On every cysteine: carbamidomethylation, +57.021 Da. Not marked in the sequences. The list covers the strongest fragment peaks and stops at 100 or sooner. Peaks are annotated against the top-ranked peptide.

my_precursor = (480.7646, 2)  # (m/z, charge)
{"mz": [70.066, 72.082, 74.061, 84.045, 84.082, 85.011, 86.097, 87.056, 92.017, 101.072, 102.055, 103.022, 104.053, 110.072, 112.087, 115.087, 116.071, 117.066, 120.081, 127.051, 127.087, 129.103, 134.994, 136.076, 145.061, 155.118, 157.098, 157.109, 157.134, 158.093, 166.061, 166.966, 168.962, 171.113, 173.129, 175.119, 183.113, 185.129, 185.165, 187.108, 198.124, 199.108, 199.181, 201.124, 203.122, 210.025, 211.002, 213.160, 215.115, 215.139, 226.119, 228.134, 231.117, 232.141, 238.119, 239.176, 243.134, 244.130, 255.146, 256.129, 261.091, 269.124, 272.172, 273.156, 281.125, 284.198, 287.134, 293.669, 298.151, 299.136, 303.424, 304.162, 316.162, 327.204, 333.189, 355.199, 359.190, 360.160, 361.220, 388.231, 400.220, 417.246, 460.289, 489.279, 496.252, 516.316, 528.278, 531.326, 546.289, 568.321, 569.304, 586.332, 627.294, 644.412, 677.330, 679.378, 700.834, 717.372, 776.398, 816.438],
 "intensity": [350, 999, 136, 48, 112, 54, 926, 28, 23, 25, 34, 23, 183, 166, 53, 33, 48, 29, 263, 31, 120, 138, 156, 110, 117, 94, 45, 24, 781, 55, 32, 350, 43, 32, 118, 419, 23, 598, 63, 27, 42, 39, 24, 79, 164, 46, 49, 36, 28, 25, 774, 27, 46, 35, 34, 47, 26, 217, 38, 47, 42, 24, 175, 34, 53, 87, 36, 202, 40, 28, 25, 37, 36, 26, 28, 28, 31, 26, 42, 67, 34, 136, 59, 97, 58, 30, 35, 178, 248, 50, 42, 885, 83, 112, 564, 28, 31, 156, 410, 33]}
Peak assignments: 72.082 [immonium V], 86.097 [immonium L/I], 157.134 [a2], 185.129 [b2], 677.330 [y5], 175.119 [y1], 776.398 [y6], 546.289 [y4], 104.053 [immonium M], 203.122 [VM-CO internal], 417.246 [y3], 284.198 [b3], 185.165 [LV-CO internal], 158.093 [y1-NH3], 112.087 [immonium R-NH3], 84.045 [immonium E-H2O], 231.117 [VM internal], 261.091 [ME internal], 304.162 [y2], 213.160 [LV internal], 287.134 [y2-NH3], 528.278 [y4-H2O], 102.055 [immonium E], 400.220 [y3-NH3], 360.160 [VME internal], 243.134 [EL internal], 215.139 [EL-CO internal], 157.109 [y1-H2O]
Rank 1: ALVMELER
Match confidence: very high
Mods: none | Formula: C41H73N11O13S | Calculated monoisotopic mass: 959.5110 Da | Bond coverage: 6 of 7 | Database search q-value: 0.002 | Source protein: 2,3-bisphosphoglycerate-dependent phosphoglycerate mutase (gpmA, A0A0S4KQF3) | Location: 162-169 | Taxon: Candidatus Nitrospira | Measured neutral mass: 959.515 Da

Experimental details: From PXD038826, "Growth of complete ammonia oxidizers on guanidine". Derived from Candidatus Nitrospira inopinata. The proteins were cleaved with trypsin. The peptide ions were fragmented by HCD; the mass spectrometer was Q Exactive HF.